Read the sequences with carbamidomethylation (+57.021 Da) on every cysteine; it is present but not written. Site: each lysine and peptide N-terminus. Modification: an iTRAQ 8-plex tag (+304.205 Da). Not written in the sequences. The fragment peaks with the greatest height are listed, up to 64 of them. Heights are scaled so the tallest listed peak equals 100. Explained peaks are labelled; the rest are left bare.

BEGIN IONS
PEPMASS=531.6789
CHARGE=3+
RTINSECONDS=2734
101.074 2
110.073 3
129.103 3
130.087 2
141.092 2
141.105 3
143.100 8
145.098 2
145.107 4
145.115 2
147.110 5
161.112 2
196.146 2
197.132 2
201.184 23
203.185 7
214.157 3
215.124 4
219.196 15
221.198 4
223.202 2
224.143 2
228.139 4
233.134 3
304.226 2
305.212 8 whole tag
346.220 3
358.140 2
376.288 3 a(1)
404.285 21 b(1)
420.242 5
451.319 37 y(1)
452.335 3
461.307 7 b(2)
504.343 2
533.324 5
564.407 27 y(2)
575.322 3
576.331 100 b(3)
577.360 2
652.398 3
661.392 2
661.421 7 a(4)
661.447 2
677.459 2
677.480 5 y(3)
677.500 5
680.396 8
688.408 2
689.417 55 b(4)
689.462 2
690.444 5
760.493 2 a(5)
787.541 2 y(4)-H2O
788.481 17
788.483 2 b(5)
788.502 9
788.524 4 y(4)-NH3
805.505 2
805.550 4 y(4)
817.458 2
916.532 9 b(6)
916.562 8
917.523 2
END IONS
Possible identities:
  VGDIVQLLK | secure, 99%
PTMs: only the fixed ones; Explained intensity: 59%; Bond coverage: 8 of 8; Measured neutral mass: 1592.015 Da

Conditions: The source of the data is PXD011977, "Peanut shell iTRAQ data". Sampled organism(s): Arachis hypogaea. Digestion: trypsin. The peptides were measured on TripleTOF 5600.